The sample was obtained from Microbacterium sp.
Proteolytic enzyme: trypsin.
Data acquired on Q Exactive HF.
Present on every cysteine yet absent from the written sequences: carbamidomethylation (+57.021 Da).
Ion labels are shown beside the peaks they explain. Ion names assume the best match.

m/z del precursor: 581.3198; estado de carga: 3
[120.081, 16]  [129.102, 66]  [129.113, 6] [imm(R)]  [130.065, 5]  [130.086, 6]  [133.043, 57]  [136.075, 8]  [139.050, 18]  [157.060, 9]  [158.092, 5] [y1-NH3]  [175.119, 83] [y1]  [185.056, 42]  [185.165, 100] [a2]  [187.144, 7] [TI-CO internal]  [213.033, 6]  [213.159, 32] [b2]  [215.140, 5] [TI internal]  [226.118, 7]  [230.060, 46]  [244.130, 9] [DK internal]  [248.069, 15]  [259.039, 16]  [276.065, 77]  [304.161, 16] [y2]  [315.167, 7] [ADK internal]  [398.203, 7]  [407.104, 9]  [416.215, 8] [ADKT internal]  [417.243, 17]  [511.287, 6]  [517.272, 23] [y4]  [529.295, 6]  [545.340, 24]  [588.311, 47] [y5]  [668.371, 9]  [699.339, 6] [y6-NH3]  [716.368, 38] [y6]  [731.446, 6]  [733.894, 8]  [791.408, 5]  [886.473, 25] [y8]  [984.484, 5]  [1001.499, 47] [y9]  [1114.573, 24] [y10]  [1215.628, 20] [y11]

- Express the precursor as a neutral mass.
  In daltons, 1740.938, from (m/z − 1.00728) × 3.

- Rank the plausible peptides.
  VLADKTIDGLQANVER (prob. 95%) / VLADKTIDGLQANLDR (prob. 5%)
More than one peptide fits the precursor and some of the fragments.

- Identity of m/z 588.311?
  The ion y5 gives the peak at m/z 588.311; it corresponds to the last 5 residues (ANVER), charge 1+.

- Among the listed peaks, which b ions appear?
  b2.

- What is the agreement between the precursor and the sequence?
  Calculated m/z: 581.3196; error: +0.3 ppm.